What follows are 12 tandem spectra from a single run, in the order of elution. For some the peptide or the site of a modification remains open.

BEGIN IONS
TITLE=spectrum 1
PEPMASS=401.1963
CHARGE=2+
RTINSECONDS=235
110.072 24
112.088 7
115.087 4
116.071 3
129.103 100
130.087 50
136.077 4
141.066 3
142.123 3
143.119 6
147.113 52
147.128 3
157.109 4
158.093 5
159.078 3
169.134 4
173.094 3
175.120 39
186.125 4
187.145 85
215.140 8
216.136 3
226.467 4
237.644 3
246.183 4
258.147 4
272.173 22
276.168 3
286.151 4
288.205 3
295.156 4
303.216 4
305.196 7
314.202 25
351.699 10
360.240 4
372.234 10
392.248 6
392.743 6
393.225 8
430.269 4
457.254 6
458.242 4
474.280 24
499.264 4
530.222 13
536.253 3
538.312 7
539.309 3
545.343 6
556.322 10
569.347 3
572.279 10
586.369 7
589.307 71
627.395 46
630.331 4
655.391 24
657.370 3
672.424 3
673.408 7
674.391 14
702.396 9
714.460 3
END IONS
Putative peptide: GNATADPR
Conf.: 35%
Competing matches: nothing close
Ions assigned: y(1) 175.120, y(2) 272.173, b(6) 530.222, imm. R-NH3 112.088, y(1)-NH3 158.093, y(1)-H2O 157.109, y(4) 458.242

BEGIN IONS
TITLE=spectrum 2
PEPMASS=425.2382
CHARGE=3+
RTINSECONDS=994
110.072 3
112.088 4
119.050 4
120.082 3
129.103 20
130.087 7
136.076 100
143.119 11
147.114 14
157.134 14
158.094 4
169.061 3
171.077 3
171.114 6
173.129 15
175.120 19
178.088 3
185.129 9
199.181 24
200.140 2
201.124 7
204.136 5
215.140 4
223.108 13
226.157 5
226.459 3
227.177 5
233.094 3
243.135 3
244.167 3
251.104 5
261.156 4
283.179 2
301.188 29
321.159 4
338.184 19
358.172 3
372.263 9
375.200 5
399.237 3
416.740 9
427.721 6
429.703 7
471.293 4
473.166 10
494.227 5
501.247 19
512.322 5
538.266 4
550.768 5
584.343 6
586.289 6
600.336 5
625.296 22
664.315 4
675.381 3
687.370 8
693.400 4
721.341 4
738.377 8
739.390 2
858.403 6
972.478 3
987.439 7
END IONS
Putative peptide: no peptide assigned

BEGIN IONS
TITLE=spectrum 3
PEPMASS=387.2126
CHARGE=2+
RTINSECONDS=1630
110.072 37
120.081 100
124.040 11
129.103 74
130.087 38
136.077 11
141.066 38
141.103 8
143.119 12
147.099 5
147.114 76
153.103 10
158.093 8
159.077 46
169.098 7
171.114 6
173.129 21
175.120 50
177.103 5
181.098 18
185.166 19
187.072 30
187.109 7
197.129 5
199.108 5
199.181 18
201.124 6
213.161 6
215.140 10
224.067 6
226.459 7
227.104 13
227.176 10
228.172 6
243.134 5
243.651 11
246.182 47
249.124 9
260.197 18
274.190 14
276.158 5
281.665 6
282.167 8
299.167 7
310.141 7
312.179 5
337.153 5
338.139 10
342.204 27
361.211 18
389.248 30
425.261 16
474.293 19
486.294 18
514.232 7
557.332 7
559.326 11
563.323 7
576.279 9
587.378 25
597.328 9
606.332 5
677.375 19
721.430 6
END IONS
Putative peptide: no peptide assigned

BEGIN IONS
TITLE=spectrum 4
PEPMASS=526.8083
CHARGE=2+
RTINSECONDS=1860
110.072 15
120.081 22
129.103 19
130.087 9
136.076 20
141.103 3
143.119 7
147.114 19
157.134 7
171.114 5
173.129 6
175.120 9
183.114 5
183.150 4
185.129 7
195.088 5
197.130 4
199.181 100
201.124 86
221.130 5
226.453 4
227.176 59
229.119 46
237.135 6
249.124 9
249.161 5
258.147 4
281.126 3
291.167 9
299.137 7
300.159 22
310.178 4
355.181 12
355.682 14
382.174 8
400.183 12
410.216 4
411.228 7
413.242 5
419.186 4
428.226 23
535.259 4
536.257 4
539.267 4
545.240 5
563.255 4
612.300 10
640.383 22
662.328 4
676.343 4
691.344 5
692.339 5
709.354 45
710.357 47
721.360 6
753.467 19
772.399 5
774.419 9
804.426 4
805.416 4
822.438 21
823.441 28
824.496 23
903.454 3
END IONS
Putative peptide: DLALIVHGSK
Conf.: 90%
Competing matches: nothing close
Modified residues: none | Calculated monoisotopic mass: 1051.6026 Da | Error: -0.5 ppm | Bonds covered: 6 of 9
Ions assigned: a(2) 201.124, b(2) 229.119, y(8) 824.496, y(4) 428.226, b(3) 300.159, y(6) 640.383, y(1) 147.114, y(1)-H2O 129.103, y(7) 753.467, imm. H 110.072, y(1)-NH3 130.087, y(3) 291.167, b(4) 413.242, y(4)-H2O 410.216

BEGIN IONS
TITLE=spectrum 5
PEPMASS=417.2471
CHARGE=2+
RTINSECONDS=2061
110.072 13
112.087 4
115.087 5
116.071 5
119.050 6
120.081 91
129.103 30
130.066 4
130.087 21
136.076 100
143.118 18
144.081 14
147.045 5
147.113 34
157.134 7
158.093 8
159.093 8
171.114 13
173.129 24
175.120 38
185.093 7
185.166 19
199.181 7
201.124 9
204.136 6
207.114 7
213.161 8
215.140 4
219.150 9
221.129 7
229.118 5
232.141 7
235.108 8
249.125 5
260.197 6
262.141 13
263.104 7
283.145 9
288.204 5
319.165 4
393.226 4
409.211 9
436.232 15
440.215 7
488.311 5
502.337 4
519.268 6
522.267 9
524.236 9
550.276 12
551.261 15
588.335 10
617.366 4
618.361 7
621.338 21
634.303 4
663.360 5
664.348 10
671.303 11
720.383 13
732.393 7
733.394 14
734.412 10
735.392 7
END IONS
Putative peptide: VLVEAFR
Conf.: 40%
Competing matches: VLAFDLR, probability 40%
The evidence is split between these peptides.
Ions assigned for the first candidate: imm. F 120.081, y(1) 175.120, y(5) 621.338, a(2) 185.166, y(4) 522.267, b(2) 213.161, y(1)-NH3 158.093, y(3) 393.226, imm. R-NH3 112.087

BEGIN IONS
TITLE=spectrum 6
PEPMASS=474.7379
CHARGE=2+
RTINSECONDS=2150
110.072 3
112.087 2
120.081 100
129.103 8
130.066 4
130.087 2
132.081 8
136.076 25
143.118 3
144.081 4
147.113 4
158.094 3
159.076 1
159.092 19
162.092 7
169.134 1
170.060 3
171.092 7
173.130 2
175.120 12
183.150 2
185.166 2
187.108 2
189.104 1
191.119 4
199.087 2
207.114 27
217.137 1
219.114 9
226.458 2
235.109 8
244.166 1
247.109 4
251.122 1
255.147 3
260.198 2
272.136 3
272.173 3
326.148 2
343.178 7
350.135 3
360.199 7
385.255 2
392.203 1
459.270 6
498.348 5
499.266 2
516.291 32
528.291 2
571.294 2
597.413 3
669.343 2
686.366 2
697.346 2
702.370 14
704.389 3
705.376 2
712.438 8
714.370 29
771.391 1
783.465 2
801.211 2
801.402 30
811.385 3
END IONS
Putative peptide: unidentified

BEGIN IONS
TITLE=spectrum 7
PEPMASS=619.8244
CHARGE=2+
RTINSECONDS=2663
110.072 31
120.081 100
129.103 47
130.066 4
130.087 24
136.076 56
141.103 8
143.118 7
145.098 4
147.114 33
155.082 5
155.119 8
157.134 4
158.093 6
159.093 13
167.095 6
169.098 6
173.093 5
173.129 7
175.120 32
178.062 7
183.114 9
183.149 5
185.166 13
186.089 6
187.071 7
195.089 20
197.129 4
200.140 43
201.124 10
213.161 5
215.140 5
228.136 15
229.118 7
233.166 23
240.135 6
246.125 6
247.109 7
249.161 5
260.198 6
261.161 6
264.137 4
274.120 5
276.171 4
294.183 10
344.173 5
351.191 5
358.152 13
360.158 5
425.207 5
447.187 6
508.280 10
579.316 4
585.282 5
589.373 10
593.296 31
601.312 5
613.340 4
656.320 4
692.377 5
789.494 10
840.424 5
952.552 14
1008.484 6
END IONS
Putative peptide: EGLVNFAPTYK
Conf.: 40%
Competing matches: EGVINFAPTYK, probability 35%
The evidence is split between these peptides.
Ions assigned for the first candidate: imm. F 120.081, imm. Y 136.076, y(1)-H2O 129.103, y(1) 147.114, y(1)-NH3 130.087, y(4) 508.280, b(2) 187.071, y(7) 840.424, y(5) 579.316

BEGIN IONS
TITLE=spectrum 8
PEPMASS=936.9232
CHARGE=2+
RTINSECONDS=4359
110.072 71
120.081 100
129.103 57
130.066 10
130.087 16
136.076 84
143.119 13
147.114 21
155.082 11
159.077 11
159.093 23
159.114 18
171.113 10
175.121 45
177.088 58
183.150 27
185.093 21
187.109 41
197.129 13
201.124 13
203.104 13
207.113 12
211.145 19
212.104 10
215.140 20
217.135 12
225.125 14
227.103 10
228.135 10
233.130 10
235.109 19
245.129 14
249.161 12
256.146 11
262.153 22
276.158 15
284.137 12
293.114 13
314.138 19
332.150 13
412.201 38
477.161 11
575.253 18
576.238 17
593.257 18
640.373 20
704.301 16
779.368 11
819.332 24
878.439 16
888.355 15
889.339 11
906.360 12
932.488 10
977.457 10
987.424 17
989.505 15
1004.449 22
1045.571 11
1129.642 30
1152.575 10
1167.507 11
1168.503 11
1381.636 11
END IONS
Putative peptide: TTEFNPWQYEDSVVSA
Conf.: 90%
Competing matches: nothing close
Modified residues: none | Calculated monoisotopic mass: 1871.8214 Da | Error: +5.6 ppm | Bonds covered: 7 of 15
Ions assigned: imm. F 120.081, imm. Y 136.076, y(2) 177.088, internal-PWQ 412.201, internal-PWQYED 819.332, imm. W 159.093, b(8) 1004.449, b(2)-H2O 185.093, b(3)-H2O 314.138, b(5)-H2O 575.253, b(5) 593.257, b(8)-NH3 987.424, b(5)-NH3 576.238, y(3) 276.158, b(3) 332.150, b(2) 203.104, y(2)-H2O 159.077, b(9) isotope 1168.503, b(9) 1167.507

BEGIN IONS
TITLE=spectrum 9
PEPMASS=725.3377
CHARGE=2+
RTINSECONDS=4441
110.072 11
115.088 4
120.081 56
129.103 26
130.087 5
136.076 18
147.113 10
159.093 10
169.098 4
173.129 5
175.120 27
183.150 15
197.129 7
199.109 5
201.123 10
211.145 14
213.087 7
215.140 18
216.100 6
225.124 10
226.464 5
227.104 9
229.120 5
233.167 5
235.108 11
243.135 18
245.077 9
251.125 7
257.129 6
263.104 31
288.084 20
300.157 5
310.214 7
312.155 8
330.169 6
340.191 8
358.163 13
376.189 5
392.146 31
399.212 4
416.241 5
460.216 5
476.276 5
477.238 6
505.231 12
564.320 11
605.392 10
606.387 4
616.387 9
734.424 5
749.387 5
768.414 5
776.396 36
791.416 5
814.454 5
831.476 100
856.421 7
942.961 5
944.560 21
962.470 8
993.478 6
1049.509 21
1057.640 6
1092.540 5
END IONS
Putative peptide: DGDISWPDFLER
Conf.: 90%
Competing matches: nothing close
Modified residues: none | Calculated monoisotopic mass: 1448.6572 Da | Error: +2.5 ppm | Bonds covered: 6 of 11
Ions assigned: imm. F 120.081, y(6) 776.396, y(1) 175.120, y(8) 1049.509, b(3) 288.084, internal-DFLE 505.231, y(4) 564.320, imm. W 159.093, y(7) 962.470, internal-DFL 376.189

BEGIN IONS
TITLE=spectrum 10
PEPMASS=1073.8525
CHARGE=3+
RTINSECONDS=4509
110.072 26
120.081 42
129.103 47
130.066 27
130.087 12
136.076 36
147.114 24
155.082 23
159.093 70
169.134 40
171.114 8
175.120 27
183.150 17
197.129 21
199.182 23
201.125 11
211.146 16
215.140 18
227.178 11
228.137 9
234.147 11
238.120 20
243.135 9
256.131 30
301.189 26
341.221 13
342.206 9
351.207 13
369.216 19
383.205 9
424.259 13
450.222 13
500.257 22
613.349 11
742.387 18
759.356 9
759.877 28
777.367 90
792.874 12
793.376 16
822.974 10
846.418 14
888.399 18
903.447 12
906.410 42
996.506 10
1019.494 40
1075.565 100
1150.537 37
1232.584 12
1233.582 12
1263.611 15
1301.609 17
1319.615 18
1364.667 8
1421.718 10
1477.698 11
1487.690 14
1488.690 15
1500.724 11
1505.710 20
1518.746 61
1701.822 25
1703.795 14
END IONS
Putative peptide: LIDYGFHGPTMSWPVPGTLMIEPTESESK
Conf.: 99%
Competing matches: nothing close
Modified residues: none | Calculated monoisotopic mass: 3218.5304 Da | Error: +1.6 ppm | Bonds covered: 17 of 28
Ions assigned: y(7) 777.367, imm. W 159.093, y(14) 1518.746, y(1)-H2O 129.103, imm. F 120.081, y(8) 906.410, y(9) 1019.494, internal-PV-CO 169.134, y(10) 1150.537, imm. Y 136.076, internal-GPT 256.131, y(14)^2 759.877, imm. H 110.072, b(15) 1701.822, y(1) 147.114, a(2) 199.182, internal-GP 155.082, internal-PGTLM 500.257, internal-PV 197.129, internal-GPT-H2O 238.120, b(13) 1505.710, internal-PGTL 369.216, y(8)-H2O 888.399, b(12) 1319.615, internal-TL 215.140, b(12)-H2O 1301.609, b(14)-H2O^2 isotope 793.376, y(27)-NH3^2 1488.690, y(11) 1263.611, b(7) 846.418, b(13)-H2O 1487.690, y(4) 450.222, internal-PVPG 351.207, b(11) isotope 1233.582, y(1)-NH3 130.087, b(14)-H2O^2 792.874, b(8) 903.447, b(11) 1232.584, b(2) 227.178, a(13) 1477.698, y(2) 234.147, y(14)-H2O 1500.724, y(7)-H2O 759.356, internal-IE 243.135, b(3) 342.206, y(12) 1364.667

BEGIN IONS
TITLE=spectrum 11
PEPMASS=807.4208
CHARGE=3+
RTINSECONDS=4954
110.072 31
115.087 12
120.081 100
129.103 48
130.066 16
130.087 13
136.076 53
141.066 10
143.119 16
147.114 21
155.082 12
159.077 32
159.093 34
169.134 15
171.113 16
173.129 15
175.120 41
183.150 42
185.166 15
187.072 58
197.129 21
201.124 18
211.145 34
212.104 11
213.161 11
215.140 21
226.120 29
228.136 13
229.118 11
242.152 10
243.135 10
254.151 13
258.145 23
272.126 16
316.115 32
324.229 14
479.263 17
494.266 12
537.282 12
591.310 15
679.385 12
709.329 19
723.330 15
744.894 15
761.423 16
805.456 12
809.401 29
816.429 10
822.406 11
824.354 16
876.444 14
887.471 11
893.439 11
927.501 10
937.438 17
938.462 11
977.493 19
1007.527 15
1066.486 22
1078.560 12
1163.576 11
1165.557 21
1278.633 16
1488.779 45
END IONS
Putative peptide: none found

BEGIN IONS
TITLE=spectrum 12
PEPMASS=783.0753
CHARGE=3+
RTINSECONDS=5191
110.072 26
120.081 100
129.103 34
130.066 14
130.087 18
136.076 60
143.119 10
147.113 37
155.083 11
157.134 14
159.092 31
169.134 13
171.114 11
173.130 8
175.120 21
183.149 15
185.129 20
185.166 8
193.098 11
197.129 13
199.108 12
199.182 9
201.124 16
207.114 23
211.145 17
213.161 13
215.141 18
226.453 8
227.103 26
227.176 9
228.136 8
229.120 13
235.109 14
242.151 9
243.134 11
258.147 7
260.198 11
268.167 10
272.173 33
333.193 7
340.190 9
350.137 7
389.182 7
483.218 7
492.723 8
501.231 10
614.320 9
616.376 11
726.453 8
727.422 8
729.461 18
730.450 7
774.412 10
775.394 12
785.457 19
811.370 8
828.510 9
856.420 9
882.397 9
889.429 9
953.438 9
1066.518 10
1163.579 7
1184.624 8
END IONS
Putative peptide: SDLGGAIIEGADFSDAVIDLLQK
Conf.: 90%
Competing matches: nothing close
Modified residues: none | Calculated monoisotopic mass: 2346.1955 Da | Error: +3.7 ppm | Bonds covered: 6 of 22
Ions assigned: imm. F 120.081, y(1) 147.113, y(1)-H2O 129.103, y(6) 729.461, y(1)-NH3 130.087, y(5) 616.376, b(6) 501.231, internal-GAI 242.151, y(7) 828.510, b(7) 614.320, internal-LGG 228.136, b(6)-H2O 483.218, internal-DFS 350.137, y(2)-NH3 258.147

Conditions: Enzyme used for proteolysis: trypsin. Fragmentation was done with HCD.